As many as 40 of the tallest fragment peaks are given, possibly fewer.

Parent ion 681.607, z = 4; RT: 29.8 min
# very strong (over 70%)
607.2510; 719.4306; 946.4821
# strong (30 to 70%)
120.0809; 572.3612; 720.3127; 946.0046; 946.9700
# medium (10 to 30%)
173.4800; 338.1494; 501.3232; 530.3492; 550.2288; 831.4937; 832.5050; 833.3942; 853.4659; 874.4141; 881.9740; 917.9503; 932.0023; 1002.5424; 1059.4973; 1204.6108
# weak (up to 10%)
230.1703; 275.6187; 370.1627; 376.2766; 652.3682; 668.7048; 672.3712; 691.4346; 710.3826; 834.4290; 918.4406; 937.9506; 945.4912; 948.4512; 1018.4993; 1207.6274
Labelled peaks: 338.1494 y2 +M[+31.9898]R | 550.2288 y4 +PD | 275.6187 y4(2+) | 607.2510 y5 +G | 1018.4993 y9 | 917.9503 y15(2+) | 501.3232 b3 +[+229.1629]-ASL | 572.3612 b4 +A | 719.4306 b5 +F | 853.4659 b13(2+) | 881.9740 b14(2+) +G | 946.0046 b15(2+) +Q | 1002.5424 b16(2+) +L | 937.9506 y16-NH3(2+) | 691.4346 a5 | 120.0809 imm. F | 230.1703 intact tag
Top candidate: [+229.1629]-ASLAFLGGGK[+229.1629]DDDGQLLGPDM[+31.9898]R
Match probability: 0.90
Calculated mass: 2722.4002 Da; Cleavages seen: 11 of 21; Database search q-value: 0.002; Protein: Ion transport domain-containing protein (CHLRE_10g434600v5, A0A2K3DA34); Organism: Chlamydomonas reinhardtii

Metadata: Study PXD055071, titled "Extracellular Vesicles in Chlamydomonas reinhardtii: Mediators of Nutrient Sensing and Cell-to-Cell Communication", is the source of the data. The sample comes from Chlamydomonas reinhardtii. Sample conditions: material: extracellular vesicles from culture medium. The sample was digested using trypsin. Recorded with HCD fragmentation (instrument: Orbitrap Fusion).